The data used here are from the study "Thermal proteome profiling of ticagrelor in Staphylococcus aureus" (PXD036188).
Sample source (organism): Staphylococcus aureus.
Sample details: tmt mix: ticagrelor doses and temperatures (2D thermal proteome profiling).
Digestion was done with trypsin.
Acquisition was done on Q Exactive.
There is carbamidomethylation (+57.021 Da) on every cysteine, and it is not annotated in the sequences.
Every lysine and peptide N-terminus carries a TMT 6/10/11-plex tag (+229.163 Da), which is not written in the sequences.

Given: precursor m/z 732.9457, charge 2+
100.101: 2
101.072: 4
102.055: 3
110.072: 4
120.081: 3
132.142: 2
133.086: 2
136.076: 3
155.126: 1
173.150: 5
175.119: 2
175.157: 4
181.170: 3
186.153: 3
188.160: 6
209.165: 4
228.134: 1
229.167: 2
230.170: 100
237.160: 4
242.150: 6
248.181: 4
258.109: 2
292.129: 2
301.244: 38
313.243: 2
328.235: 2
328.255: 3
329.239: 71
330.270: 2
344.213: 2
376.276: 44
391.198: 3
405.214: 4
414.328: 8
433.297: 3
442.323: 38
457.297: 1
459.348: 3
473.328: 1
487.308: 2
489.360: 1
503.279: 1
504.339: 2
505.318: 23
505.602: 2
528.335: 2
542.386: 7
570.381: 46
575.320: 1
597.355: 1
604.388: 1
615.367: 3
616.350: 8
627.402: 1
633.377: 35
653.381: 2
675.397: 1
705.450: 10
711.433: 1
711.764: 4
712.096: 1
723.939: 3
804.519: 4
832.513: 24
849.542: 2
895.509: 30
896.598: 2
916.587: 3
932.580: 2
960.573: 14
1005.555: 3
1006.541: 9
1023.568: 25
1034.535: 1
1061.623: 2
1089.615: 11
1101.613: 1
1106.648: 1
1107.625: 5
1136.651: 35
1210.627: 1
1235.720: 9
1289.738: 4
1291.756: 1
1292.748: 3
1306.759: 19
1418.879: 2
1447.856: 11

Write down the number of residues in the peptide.
Residues: 8.

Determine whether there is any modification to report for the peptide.
No.

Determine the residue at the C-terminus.
Lysine (K)

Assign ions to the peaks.
y1 at 376.28; y2 at 505.32; y3 at 633.38; y5 at 895.51; y6 at 1023.57; y7 at 1136.65; b1 at 329.24; b2 at 442.32; b3 at 570.38; b5 at 832.51; b6 at 960.57; b7 at 1089.62; y2-H2O at 487.31; y3-H2O at 615.37; y3-NH3 at 616.35; y6-H2O at 1005.56; y6-NH3 at 1006.54; y6-H2O++ at 503.28; a1 at 301.24; a2 at 414.33; a3 at 542.39; a5 at 804.52; a6 at 932.58; a7 at 1061.62; parent-H2O++ at 723.94; int. VQ at 228.13; int. IQ at 242.15; int. QE at 258.11; int. QY at 292.13; int. QYV at 391.20; int. IQY at 405.21; imm. Q at 101.07; imm. E at 102.06; imm. Y at 136.08; cleaved tag at 230.17

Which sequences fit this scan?
VIQYVQEK (99%)

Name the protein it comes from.
DNA polymerase III subunit alpha (dnaE, P63979), residues 360 to 367.

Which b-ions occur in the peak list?
b1, b2, b3, b5, b6 and b7.

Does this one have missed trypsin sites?
There are none.